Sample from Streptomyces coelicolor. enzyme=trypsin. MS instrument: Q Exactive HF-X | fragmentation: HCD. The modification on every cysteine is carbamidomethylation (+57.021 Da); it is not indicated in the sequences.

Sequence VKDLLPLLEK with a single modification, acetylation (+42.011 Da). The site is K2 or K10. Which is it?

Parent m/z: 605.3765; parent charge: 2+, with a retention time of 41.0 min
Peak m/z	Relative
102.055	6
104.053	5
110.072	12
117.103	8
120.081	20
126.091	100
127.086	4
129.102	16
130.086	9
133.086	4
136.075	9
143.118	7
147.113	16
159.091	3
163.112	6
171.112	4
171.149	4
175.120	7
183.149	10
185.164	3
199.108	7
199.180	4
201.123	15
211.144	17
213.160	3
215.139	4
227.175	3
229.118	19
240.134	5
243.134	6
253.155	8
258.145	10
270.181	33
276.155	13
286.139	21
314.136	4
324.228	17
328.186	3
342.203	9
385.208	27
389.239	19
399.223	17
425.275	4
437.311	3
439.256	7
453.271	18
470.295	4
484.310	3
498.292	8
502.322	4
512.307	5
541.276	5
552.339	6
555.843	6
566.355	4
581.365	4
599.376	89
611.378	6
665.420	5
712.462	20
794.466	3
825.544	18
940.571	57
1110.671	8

The signal assigned to b2 at 270.181, y5 at 599.376 and y8 at 940.571 is compatible with K2 and not with K10. It sits on K2: VK(ac)DLLPLLEK.

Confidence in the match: confident
Interpreted peaks: 147.113 y1 +K | 276.155 y2 +E | 389.239 y3 +L | 502.322 y4 +L | 599.376 y5 +P | 712.462 y6 +L | 825.544 y7 +L | 940.571 y8 +D | 1110.671 y9 +K(ac) | 555.843 y9^2 | 270.181 b2 +VK(ac) | 385.208 b3 +D | 498.292 b4 +L | 611.378 b5 +L | 129.102 y1-H2O | 130.086 y1-NH3 | 258.145 y2-H2O | 484.310 y4-H2O | 581.365 y5-H2O | 253.155 b2-NH3 | 470.295 a4 | 183.149 LP-CO internal | 199.180 LL-CO internal | 201.123 DL-CO internal | 211.144 LP internal | 215.139 LE-CO internal | 227.175 LL internal | 229.118 DL internal | 243.134 LE internal | 286.139 K(ac)D internal | 324.228 LLP internal | 342.203 DLL internal | 399.223 K(ac)DL internal | 437.311 LLPL internal | 439.256 DLLP internal | 453.271 PLLE internal | 512.307 K(ac)DLL internal | 102.055 Imm-E | 126.091 Imm-K(ac)-NH3 | 143.118 Imm-K(ac)